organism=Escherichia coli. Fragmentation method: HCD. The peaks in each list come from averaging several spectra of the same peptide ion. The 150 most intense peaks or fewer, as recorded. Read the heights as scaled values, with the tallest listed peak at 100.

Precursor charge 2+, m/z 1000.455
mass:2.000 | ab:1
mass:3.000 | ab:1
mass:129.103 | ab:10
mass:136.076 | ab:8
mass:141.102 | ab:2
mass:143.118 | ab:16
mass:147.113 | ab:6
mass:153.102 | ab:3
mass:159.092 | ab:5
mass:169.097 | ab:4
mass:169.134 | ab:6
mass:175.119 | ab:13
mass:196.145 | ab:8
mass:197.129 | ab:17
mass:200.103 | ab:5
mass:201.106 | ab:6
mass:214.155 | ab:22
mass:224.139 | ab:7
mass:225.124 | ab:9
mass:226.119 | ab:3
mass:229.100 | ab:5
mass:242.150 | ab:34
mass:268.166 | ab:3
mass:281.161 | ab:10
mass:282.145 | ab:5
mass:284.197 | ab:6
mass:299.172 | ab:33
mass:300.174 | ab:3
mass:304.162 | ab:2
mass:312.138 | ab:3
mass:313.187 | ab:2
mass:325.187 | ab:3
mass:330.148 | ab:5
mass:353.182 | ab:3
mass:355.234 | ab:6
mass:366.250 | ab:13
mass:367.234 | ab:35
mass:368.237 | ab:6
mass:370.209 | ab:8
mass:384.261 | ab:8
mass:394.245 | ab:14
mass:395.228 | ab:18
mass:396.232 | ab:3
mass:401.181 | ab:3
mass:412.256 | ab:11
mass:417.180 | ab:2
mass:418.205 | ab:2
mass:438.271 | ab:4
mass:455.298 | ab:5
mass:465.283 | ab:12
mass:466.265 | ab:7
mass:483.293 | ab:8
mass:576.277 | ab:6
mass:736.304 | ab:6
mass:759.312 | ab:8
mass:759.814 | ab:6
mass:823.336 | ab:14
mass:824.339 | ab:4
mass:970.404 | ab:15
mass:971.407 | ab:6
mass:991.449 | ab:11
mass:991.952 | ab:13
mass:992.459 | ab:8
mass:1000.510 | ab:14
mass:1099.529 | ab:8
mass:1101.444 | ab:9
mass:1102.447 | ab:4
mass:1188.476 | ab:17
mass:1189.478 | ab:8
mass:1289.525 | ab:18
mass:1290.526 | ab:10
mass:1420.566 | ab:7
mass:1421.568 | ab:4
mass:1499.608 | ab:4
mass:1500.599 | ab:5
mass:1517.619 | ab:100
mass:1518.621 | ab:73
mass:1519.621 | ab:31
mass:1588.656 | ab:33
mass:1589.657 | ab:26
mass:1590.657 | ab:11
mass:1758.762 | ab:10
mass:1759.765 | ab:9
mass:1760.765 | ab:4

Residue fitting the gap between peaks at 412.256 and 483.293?
Gap 71.037: alanine (A), residue mass 71.037.

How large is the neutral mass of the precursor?
Multiplying (m/z − 1.00728) by 2 gives a neutral mass of 1998.895 Da.

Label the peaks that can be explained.
1517.619 y13, 1518.621 y13+i, 242.150 b2, 1588.656 y14, 299.172 b3, 1519.621 y13+2i, 1589.657 y14+i, 214.155 a2, 1289.525 y11, 395.228 b4-NH3, 1188.476 y10, 970.404 y8, 823.336 y7, 394.245 b4-H2O, 175.119 y1, 991.952 p-H2O^2+i, 465.283 b5-H2O, 1590.657 y14+2i, 991.449 p-H2O^2, 412.256 b4, 1290.526 y11+i, 281.161 b3-H2O, 1758.762 y16, 225.124 b2-NH3, 1101.444 y9, 1759.765 y16+i, 1189.478 y10+i, 759.312 y13^2, 992.459 p-H2O^2+2i, 384.261 a4, 483.293 b5, 466.265 b5-NH3, 224.139 b2-H2O, 1420.566 y12, 576.277 y5, 201.106 int(PM-CO), 759.814 y13^2+i, 284.197 int(LGI), 971.407 y8+i, 355.234 int(LGIA), 736.304 y6, 330.148 int(PMT), 282.145 b3-NH3, 1500.599 y13-NH3, 455.298 a5, 229.100 int(PM), 169.097 int(AP), 1102.447 y9+i, 1421.568 y12+i, 1499.608 y13-H2O, 1760.765 y16+2i, 824.339 y7+i, 300.174 b3+i, 396.232 b4-NH3+i, 401.181 y3-NH3, 312.138 int(PMT-H2O), 141.102 int(AP-CO), 418.205 y3, 417.180 int(PMTS), 304.162 y2

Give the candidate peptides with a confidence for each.
1. QLGIAPMTSMFSC(cam)GTNER: almost certain

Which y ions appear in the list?
y1, y2, y3, y5, y6, y7, y8, y9, y10, y11, y12, y13, y14 and y16.

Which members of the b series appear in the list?
b2, b3, b4 and b5.

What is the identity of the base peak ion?
m/z 1517.619 is labelled y13, which refers to the last 13 residues (PMTSMFSCGTNER), charge 1+.